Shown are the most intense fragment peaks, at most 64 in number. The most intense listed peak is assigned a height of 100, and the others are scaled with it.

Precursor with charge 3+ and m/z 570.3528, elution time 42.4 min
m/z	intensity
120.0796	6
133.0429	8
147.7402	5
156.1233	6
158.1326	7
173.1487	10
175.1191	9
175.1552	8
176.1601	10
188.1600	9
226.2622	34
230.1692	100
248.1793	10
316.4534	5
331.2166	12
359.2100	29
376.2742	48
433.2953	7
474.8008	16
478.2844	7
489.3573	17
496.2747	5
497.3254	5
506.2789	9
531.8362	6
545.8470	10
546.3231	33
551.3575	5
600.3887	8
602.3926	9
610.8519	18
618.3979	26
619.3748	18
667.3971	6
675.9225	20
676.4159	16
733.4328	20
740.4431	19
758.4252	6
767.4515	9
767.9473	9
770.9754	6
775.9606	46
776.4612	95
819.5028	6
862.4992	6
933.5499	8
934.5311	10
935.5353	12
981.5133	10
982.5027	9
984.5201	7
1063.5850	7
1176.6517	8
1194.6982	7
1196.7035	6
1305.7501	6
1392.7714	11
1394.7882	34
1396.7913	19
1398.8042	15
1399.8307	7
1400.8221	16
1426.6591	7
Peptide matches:
#1 [TMT6plex]-EFLK[TMT6plex]DEIK[TMT6plex] (confidence 99%)
Formula: C71[13C]12H136N13[15N]3O21
Explained intensity: 40%
Cleavages seen: 7 of 7
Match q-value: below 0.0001
Protein match: Remodeling and spacing factor 1 (RSF1, Q96T23)
Protein positions: 412-419
Organism: Homo sapiens
Residues whose order the peaks leave open: none
Ion assignments:
376.2742 y(1)
489.3573 y(2)
618.3979 y(3)
733.4328 y(4)
545.8470 y(5)^2
602.3926 y(6)^2
675.9225 y(7)^2
359.2100 b(1)
506.2789 b(2)
619.3748 b(3)
546.3231 b(5)^2
610.8519 b(6)^2
667.3971 b(7)^2
600.3887 y(3)-18
331.2166 a(1)
478.2844 a(2)
120.0796 Imm-F
230.1692 tag ion

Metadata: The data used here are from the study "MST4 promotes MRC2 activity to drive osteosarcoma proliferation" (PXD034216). The sample derives from Homo sapiens. The digesting enzyme was trypsin. The spectra come from Orbitrap Fusion, and fragmentation was by HCD.